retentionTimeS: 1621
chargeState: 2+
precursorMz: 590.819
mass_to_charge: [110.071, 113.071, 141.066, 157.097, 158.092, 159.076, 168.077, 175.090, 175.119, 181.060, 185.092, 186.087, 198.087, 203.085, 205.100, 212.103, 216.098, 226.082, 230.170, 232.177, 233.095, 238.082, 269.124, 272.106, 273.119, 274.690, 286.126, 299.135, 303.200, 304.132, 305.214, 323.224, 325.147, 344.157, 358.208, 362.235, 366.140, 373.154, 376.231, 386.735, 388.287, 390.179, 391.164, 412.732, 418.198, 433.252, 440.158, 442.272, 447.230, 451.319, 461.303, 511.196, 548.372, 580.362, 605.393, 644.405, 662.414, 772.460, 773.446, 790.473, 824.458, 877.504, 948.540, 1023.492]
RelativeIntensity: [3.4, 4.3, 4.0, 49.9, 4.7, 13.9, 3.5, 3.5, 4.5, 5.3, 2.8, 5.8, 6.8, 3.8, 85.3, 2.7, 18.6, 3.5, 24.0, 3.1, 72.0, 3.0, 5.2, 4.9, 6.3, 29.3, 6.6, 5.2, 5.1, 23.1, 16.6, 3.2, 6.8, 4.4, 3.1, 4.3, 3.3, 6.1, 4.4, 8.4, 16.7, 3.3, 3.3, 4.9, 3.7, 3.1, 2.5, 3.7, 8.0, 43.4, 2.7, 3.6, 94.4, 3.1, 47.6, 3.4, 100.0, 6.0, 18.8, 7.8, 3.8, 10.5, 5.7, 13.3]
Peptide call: TMASQGGPK(+304.21) (prob. 0.99)
Formula: C43[13C]7H86N12[15N]2O16S; Calculated mass: 1179.6242 Da; Bonds covered: 7 of 8; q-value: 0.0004; From protein: Conserved oligomeric Golgi complex subunit 3 (Cog3, Q8CI04); Position in protein: 716-724; Taxon: Mus musculus; Observed mass: 1179.623 Da
Explained peaks:
141.066  int. AS-H2O
158.092  int. QG-CO
159.076  int. AS
175.090  int. MA-CO
186.087  int. QG
198.087  int. SQ-H2O
203.085  int. MA
205.100  a2
212.103  int. GGP
216.098  int. SQ
233.095  b2
273.119  int. SQG
304.132  b3
305.214  tag ion
344.157  int. ASQG
373.154  b4-H2O
391.164  b4
451.319  y1
548.372  y2
605.393  y3
644.405  y4-H2O
662.414  y4
773.446  y5-NH3
790.473  y5
877.504  y6
948.540  y7

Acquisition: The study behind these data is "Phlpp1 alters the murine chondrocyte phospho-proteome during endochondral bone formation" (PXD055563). The sample material stems from Mus musculus. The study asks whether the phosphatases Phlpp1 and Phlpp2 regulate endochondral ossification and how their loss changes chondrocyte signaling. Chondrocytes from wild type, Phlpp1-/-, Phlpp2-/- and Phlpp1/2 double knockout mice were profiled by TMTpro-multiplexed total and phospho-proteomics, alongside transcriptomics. Sample conditions: material: chondrocytes; extract: total protein (unenriched); fraction: 05. The digestion used trypsin. Data acquired on Orbitrap Fusion Lumos.